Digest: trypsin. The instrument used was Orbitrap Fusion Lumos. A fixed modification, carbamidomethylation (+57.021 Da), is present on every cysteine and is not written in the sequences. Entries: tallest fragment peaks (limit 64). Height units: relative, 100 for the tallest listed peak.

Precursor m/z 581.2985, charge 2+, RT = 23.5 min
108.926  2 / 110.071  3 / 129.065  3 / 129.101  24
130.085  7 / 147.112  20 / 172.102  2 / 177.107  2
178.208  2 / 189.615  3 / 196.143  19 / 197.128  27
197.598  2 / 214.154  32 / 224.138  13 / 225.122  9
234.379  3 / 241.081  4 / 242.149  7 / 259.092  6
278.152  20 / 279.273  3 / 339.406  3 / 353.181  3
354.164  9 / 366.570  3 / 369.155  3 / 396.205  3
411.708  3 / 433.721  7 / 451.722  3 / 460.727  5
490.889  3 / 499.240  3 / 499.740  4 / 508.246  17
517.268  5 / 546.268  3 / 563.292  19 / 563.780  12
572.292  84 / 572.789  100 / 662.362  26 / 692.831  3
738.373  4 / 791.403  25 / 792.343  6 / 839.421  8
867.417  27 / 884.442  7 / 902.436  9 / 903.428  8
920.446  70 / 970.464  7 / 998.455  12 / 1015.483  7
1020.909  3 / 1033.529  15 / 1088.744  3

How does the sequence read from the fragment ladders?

The 2+ precursor ion, m/z 581.2985, has neutral mass 1160.582 Da.

y series, C-terminal end first, starting from the mass of water plus a proton (19.018):
y1 147.112: +128.094 = K
y2 278.152: +131.040 = M
y4 563.292: +285.140 = a mass that would fit E + R, or V + W
y5 662.362: +99.070 = V
y6 791.403: +129.041 = E
y7 920.446: +129.043 = E
y8 1033.529: +113.083 = L/I
Step from the last y ion to MH+: 128.06 = Q

Series: b; read from: N-terminus; start: a proton (1.007):
b2 242.149: +241.142 = a mass that would fit L/I + Q
b 884.442: +642.293 = an unresolved gap
b 1015.483: +131.041 = M
Last b -> MH+ - H2O (whole peptide): 128.10 = K

Together the steps give QLEEV[gap 285.140]MK, with each open stretch written as its mass. I and L are not distinguished.

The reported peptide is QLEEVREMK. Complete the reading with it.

285.140 = RE (calculated 285.144)
Calculated mass 1160.586 Da; observed 1160.582 Da.

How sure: 99%
Explained peaks: 147.112 = y1, 278.152 = y2, 563.292 = y4, 662.362 = y5, 791.403 = y6, 396.205 = y6++, 920.446 = y7, 460.727 = y7++, 1033.529 = y8, 517.268 = y8++, 242.149 = b2, 884.442 = b7, 1015.483 = b8, 508.246 = b8++, 129.101 = y1-H2O, 130.085 = y1-NH3, 546.268 = y4-NH3, 902.436 = y7-H2O, 903.428 = y7-NH3, 451.722 = y7-H2O++, 224.138 = b2-H2O, 225.122 = b2-NH3, 353.181 = b3-H2O, 354.164 = b3-NH3, 738.373 = b6-NH3, 867.417 = b7-NH3, 433.721 = b7-H2O++, 998.455 = b8-NH3, 499.240 = b8-H2O++, 214.154 = a2, 572.292 = prec-H2O++, 572.789 = prec-NH3++, 241.081 = internal EE-H2O, 259.092 = internal EE